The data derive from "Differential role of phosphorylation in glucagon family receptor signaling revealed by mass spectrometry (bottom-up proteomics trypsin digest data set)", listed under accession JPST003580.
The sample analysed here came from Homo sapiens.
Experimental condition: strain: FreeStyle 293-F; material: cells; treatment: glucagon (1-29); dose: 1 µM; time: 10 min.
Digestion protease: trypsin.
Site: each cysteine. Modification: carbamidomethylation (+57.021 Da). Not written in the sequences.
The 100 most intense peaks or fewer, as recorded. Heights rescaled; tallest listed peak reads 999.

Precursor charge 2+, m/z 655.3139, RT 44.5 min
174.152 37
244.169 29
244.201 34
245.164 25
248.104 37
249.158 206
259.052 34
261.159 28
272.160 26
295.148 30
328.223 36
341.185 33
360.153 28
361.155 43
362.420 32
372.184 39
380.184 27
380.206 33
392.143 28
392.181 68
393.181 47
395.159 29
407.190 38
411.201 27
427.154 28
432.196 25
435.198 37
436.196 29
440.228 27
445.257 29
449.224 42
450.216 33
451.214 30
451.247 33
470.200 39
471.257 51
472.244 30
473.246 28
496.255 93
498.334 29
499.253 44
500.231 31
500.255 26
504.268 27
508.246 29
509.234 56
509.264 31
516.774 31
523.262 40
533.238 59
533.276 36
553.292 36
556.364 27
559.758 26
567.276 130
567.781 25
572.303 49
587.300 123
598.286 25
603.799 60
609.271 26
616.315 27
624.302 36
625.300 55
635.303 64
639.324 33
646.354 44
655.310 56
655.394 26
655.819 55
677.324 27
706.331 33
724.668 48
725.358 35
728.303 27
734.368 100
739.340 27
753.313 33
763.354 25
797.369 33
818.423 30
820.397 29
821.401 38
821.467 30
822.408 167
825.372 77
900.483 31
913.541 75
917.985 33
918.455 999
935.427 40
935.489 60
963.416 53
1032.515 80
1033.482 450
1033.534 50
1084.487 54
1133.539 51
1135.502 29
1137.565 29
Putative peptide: YLDPSFFQHR
Conf.: firm, 99%
Also possible: none
From protein: Transmembrane 9 superfamily member 3 (TM9SF3, Q9HD45)
Residues: 211-220
Neutral mass: 1308.613 Da
Assigned peaks: a2 249.158; y2-NH3 295.148; b3 392.181; y6^2 411.201; y3 440.228; y7-NH3^2 451.214; y8-H2O^2 508.246; b9-NH3^2 559.758; y4 587.300; y5 734.368; y6 821.401; y7 918.455; y8 1033.482; b9 1135.502